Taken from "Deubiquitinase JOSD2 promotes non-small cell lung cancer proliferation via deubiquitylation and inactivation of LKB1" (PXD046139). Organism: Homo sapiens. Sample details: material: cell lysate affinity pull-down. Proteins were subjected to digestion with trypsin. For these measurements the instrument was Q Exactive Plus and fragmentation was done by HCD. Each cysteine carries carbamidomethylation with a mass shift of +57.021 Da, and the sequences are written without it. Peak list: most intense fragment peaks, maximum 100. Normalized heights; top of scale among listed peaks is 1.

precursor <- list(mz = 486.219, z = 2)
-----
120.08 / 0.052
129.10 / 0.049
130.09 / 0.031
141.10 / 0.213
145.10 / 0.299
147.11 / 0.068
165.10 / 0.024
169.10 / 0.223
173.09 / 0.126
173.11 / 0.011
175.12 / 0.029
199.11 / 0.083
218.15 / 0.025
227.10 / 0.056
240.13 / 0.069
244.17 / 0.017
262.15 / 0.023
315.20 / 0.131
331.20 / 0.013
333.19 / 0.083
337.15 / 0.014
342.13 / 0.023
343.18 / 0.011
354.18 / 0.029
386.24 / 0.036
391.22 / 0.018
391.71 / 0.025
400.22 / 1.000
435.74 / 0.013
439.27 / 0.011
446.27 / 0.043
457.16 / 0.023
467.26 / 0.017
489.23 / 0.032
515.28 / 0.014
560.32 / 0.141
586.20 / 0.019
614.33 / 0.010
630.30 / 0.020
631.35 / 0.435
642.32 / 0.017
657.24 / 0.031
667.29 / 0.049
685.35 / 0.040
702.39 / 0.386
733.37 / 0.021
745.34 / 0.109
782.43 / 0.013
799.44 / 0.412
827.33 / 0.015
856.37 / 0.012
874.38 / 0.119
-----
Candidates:
1. PEDDEAPAK 99%
Chemical formula: C40H62N10O18
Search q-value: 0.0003
From protein: Cell growth-regulating nucleolar protein (LYAR, Q9NX58)
Species: Homo sapiens
Neutral mass: 970.423 Da
Order not fixed by the main ion series: none
Peak assignments: y(3) at 315.20; y(8) at 874.38; y(7) at 745.34; a(2) at 199.11; y(1) at 147.11; b(2) at 227.10; y(1)-H2O at 129.10; y(4) at 386.24; y(1)-NH3 at 130.09; b(6) at 657.24; y(2) at 218.15; b(4) at 457.16; b(3) at 342.13; y(6) at 630.30; b(5) at 586.20; y(5) at 515.28; y(8)-H2O at 856.37